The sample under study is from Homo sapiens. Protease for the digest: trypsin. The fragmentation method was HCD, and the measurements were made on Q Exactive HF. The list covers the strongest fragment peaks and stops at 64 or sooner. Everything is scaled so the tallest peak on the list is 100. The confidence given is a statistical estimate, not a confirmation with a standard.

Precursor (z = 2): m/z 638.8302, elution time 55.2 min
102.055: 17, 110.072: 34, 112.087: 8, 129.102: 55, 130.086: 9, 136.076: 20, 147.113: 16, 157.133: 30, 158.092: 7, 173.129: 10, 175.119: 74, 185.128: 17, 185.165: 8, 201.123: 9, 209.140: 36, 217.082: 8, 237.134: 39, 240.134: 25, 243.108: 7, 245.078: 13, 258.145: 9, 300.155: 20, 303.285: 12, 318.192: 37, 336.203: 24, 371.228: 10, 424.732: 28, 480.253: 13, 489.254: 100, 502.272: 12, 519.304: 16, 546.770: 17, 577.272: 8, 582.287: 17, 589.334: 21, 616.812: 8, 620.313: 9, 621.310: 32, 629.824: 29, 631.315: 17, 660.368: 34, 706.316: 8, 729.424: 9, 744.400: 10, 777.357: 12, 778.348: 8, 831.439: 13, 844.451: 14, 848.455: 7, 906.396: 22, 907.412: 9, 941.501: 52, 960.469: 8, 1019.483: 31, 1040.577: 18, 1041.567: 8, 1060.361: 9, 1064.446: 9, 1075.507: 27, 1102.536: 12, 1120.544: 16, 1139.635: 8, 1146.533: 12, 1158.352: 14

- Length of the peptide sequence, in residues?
  The peptide has 11 residues.

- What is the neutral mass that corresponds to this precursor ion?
  From (m/z − 1.00728) × 2 we get 1275.646 Da.

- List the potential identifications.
  LADESLESTRR (99%)

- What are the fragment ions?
  102.055  immonium E
112.087  immonium R-17
157.133  a2
158.092  y1-17
175.119  y1
185.128  b2
300.155  b3
424.732  y7^2+
480.253  y8-18^2+
489.254  y8^2+
502.272  y4-17
519.304  y4
546.770  y9^2+
582.287  y10^2+
629.824  parent-18^2+
631.315  y5-17
744.400  y6-17
831.439  y7-17
848.455  y7
960.469  y8-17
1075.507  y9-17
1102.536  b10
1146.533  y10-17

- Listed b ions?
  b2, b3 and b10.